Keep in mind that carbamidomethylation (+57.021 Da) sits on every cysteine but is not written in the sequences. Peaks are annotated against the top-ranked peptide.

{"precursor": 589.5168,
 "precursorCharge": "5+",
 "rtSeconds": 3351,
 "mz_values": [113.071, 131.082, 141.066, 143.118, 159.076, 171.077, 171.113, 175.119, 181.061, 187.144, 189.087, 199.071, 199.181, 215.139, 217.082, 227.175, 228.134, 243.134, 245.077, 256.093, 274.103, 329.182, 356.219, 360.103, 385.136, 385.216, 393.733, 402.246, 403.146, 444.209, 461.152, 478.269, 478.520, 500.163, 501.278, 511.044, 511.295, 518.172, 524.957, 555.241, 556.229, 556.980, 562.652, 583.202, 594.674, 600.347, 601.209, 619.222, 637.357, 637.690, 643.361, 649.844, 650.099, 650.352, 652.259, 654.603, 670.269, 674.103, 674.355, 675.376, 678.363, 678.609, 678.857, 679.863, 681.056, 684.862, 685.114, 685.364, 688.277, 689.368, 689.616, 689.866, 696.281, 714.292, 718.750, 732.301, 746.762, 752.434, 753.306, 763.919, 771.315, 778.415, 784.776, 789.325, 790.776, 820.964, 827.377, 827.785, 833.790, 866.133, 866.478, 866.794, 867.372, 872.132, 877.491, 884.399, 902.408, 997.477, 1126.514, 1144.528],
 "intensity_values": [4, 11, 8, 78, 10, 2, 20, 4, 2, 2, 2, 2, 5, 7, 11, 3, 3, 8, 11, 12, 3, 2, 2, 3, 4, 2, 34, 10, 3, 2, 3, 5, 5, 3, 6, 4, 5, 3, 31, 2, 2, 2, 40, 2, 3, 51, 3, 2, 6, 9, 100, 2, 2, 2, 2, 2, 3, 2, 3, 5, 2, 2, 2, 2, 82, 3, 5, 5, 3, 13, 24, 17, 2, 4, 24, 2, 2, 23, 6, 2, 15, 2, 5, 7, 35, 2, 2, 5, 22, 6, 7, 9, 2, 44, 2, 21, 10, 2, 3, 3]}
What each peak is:
131.082  internal GT-28
141.066  internal GT-18
143.118  a(2)
159.076  internal GT
171.113  b(2)
175.119  y(1)
187.144  internal TL-28
189.087  internal TD-28
199.071  internal TD-18
199.181  internal LI-28
215.139  internal TL
217.082  internal TD
227.175  internal LI
228.134  b(3)
243.134  internal IE
245.077  internal DE
256.093  internal GTD-18
274.103  internal GTD
329.182  b(4)
356.219  internal LIE
360.103  internal DED
385.216  y(3)-17
393.733  y(6)^2+
402.246  y(3)
403.146  internal GTDE
444.209  b(5)
461.152  internal TDED
501.278  y(12)^3+
524.957  y(13)^3+
555.241  b(6)-18
562.652  y(14)^3+
600.347  y(15)^3+
643.361  y(16)^3+
670.269  b(7)-18
681.056  y(17)^3+
688.277  b(7)
718.750  y(18)^3+
752.434  y(19)^3+
771.315  b(8)-18
778.415  y(13)-17^2+
789.325  b(8)
790.776  y(20)^3+
833.790  y(21)^3+
872.132  y(22)^3+
884.399  b(9)-18
902.408  b(9)
997.477  b(10)-18
1144.528  b(11)
Likeliest peptide: GLGTDEDTLIEILASRTNKEIRDINR selected as M+1
Estimated probability: 90%
Chemical formula: C123H212N38O45 | Theoretical neutral mass: 2941.5469 Da | Explained intensity: 78% | Species: Homo sapiens | Stretches of unproven order: G1-L2, S15-E20, I21-D23, I24-N25

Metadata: Source organism: Homo sapiens. enzyme=trypsin. The data were collected using HCD fragmentation.